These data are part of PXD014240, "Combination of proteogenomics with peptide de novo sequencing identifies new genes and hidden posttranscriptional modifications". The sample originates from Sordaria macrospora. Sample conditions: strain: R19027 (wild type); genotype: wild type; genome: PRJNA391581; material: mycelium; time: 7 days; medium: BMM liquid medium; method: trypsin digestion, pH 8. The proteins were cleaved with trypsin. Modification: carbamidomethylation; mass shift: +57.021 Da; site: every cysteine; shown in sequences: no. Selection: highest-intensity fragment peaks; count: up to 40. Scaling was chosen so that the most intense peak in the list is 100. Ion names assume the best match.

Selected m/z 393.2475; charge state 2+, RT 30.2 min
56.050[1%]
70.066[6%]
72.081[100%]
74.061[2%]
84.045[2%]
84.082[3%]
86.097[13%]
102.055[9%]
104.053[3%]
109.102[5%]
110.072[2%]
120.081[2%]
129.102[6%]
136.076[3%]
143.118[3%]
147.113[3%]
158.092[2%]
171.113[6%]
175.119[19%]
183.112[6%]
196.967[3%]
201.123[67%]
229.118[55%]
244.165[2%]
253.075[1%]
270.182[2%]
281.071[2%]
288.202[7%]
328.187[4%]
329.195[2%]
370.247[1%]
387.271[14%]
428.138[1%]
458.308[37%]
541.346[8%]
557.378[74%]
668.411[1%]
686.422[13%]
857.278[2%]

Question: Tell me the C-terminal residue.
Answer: Arginine, symbol R.

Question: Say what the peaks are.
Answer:
ion	m/z
y(1)	175.119
y(2)	288.202
y(3)	387.271
y(4)	458.308
y(5)	557.378
y(6)	686.422
b(2)	229.118
b(3)	328.187
y(1)-NH3	158.092
y(3)-NH3	370.247
y(6)-H2O	668.411
a(2)	201.123
int. VA-CO	143.118
int. VA	171.113
int. VAV	270.182
imm V	72.081
imm E-H2O	84.045
imm L/I	86.097
imm E	102.055

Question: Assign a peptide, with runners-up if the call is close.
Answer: VEVAVLR, probability 99%

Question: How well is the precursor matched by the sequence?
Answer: m/z (calc) = 393.2476; error = -0.3 ppm.

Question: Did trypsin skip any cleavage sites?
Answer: No missed cleavages.

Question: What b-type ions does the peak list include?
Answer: b2 and b3.